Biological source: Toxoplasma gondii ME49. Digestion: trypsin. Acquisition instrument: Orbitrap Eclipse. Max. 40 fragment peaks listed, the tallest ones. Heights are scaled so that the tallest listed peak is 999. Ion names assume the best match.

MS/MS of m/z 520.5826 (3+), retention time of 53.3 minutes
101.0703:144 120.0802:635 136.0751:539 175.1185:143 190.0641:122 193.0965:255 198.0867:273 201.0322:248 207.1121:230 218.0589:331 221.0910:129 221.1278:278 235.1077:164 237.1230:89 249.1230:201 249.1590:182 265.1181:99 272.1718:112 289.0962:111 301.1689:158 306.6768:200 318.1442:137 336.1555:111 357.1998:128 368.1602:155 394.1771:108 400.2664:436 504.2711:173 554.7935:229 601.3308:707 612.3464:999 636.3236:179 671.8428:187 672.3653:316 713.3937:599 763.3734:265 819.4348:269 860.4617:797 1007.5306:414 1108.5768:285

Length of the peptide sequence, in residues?
13 amino acid residues.

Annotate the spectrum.
120.0802 immonium F, 136.0751 immonium Y, 175.1185 y1, 190.0641 a2, 207.1121 AY-CO internal, 218.0589 b2, 221.1278 TF-CO internal, 235.1077 AY internal, 237.1230 YT-CO internal, 249.1230 TF internal, 265.1181 YT internal, 272.1718 y2, 289.0962 b3, 306.6768 y5^2, 318.1442 AYT-H2O internal, 336.1555 AYT internal, 357.1998 y6^2, 400.2664 y3, 504.2711 y8^2, 554.7935 y9^2, 612.3464 y5, 636.3236 y10^2, 671.8428 y11^2, 713.3937 y6, 860.4617 y7, 1007.5306 y8, 1108.5768 y9

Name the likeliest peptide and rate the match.
* GC[Carbamidomethyl]AYTFFTPDKPR 99%
Probable second peptide in the scan: GYFAPELSR [z=2] - 221.0910 b2, 368.1602 b3, 601.3308 y5, 672.3653 y6, 819.4348 y7